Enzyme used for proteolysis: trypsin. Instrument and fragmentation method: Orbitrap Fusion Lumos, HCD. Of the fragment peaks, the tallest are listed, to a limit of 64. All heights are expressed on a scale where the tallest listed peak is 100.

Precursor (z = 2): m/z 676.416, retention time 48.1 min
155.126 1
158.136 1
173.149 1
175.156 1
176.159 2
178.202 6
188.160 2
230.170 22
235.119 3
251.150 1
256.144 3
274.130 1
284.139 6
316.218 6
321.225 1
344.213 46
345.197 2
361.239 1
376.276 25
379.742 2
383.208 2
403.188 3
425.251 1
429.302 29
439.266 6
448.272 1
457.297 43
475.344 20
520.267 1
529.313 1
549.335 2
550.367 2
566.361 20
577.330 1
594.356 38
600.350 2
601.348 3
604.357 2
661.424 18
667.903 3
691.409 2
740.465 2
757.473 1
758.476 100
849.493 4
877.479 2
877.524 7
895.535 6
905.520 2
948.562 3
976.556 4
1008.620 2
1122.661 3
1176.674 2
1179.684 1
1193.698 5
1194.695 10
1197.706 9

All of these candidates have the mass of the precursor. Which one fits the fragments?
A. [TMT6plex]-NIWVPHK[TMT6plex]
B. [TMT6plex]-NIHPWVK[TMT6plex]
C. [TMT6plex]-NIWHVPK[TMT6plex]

Answer: B
Ion matches (b and y): 7 for A, 13 for B and 7 for C.

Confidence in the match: very strong
What each peak is: tag ion = 230.170; int(HP) = 235.119; int(IH) = 251.150; int(PW-CO) = 256.144; int(PW) = 284.139; a1+ = 316.218; b1+ = 344.213; y1+ = 376.276; y4++ = 379.742; int(PWV) = 383.208; a2+ = 429.302; y5++ = 448.272; b2+ = 457.297; y2+ = 475.344; int(HPWV) = 520.267; a3+ = 566.361; b3-NH3+ = 577.330; b3+ = 594.356; y3+ = 661.424; parent-NH3++ = 667.903; b4+ = 691.409; y4-H2O+ = 740.465; y4+ = 758.476; y5+ = 895.535; a6+ = 948.562; b6+ = 976.556; y6+ = 1008.620